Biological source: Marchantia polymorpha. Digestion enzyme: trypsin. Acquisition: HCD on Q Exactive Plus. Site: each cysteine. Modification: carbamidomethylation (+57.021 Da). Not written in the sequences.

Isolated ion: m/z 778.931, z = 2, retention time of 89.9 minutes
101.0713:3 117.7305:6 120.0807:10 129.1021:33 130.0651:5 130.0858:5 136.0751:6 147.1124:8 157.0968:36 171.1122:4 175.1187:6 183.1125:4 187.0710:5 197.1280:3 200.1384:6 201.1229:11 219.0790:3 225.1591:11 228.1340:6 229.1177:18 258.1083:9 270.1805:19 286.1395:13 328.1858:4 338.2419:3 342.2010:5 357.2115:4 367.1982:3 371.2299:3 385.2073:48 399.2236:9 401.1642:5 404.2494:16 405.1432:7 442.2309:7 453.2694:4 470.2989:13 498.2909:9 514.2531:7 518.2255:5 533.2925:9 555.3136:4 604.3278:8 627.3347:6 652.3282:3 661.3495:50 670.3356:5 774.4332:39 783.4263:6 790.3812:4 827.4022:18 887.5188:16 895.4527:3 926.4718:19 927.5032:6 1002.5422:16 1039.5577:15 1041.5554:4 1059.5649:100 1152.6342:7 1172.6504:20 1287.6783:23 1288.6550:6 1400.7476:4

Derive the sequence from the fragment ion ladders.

Neutral precursor mass: 1555.847 Da, from m/z 778.931 at charge 2+.

Take water plus a proton (19.018) as the start and read the y series from the C-terminus:
y1 147.1124: +128.0946 = K
y ion 404.2494: +257.1370 = a mass that would fit E + K, or R + T
y ion 533.2925: +129.0431 = E
y ion 604.3278: +71.0353 = A
y ion 661.3495: +57.0217 = G
y ion 774.4332: +113.0837 = L/I
y ion 887.5188: +113.0856 = L/I
y ion 1002.5422: +115.0234 = D
y ion 1059.5649: +57.0227 = G
y ion 1172.6504: +113.0855 = L/I
y ion 1287.6783: +115.0279 = D
y ion 1400.7476: +113.0693 = L/I
Delta (MH+ - last y): 156.11 = a mass that would fit R, or G + V

b ladder (N-terminus first), start = proton (1.007):
b ion 157.0968: +156.0895 = a mass that would fit R, or G + V
b ion 270.1805: +113.0837 = L/I
b ion 385.2073: +115.0268 = D
b ion 498.2909: +113.0836 = L/I
b ion 555.3136: +57.0227 = G
b ion 670.3356: +115.0220 = D
b ion 783.4263: +113.0907 = L/I

That gives <gap 156.0895>LDLGDLLGAE<gap 257.1370>K; these steps do not settle the rest. L stands for leucine or isoleucine, which have the same mass.

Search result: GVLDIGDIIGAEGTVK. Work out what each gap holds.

156.0895 Da is GV, whose residues add up to 156.090.
257.1370 Da is GTV, whose residues add up to 257.138.
Peptide mass: 1555.846 Da (calculated).

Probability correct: 99%
Identified fragments:
y1 147.1124
y4 404.2494
y5 533.2925
y6 604.3278
y7 661.3495
y8 774.4332
y9 887.5188
y10 1002.5422
y11 1059.5649
y12 1172.6504
y13 1287.6783
y14 1400.7476
b2 157.0968
b3 270.1805
b4 385.2073
b5 498.2909
b6 555.3136
b7 670.3356
b8 783.4263
y1-NH3 130.0858
y11-H2O 1041.5554
b4-H2O 367.1982
b7-H2O 652.3282
a2 129.1021
a4 357.2115
a5 470.2989
IG internal 171.1122
TV-H2O internal 183.1125
EG internal 187.0710
TV internal 201.1229
LD internal 229.1177
GAE internal 258.1083
DIG internal 286.1395
VLD internal 328.1858
LDI internal 342.2010
LDIG internal 399.2236
DIGD internal 401.1642